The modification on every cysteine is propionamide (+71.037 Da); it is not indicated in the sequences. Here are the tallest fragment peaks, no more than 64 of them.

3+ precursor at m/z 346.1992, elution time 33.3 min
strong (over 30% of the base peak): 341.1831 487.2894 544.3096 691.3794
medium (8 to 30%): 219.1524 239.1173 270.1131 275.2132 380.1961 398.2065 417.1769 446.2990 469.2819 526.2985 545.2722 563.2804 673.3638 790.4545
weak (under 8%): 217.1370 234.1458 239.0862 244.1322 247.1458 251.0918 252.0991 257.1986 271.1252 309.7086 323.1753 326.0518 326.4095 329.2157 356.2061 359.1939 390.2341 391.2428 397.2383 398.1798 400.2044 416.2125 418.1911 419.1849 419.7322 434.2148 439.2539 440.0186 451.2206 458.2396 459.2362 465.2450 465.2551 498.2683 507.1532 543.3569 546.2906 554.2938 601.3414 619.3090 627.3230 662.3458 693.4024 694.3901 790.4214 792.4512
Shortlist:
  VFVFGPDKK (almost certain)
Modifications: none; Chemical formula: C51H77N11O12; Theoretical neutral mass: 1035.5753 Da; Mass error: +0.4 ppm; Cleavages seen: 6 of 8; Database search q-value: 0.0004; Protein match: Peroxiredoxin-6 (PRDX6, P30041); Protein's organism: Homo sapiens
Annotated peaks: 219.15 is a2, 244.13 is internal DK, 247.15 is b2, 257.20 is y2-H2O, 275.21 is y2, 341.18 is internal PDK, 390.23 is y3, 398.21 is internal GPDK, 417.18 is internal FGPD, 469.28 is y4-H2O, 487.29 is y4, 526.30 is y5-H2O, 544.31 is y5, 673.36 is y6-H2O, 691.38 is y6, 790.45 is y7

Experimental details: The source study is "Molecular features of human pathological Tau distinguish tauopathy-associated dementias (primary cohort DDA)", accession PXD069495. The sample derives from Homo sapiens. Sample conditions: material: cerebral cortex; clinical group: Alzheimer disease; extract: sarkosyl-insoluble fraction. Proteins were cut into peptides with trypsin. Mass spectrometer: timsTOF Pro.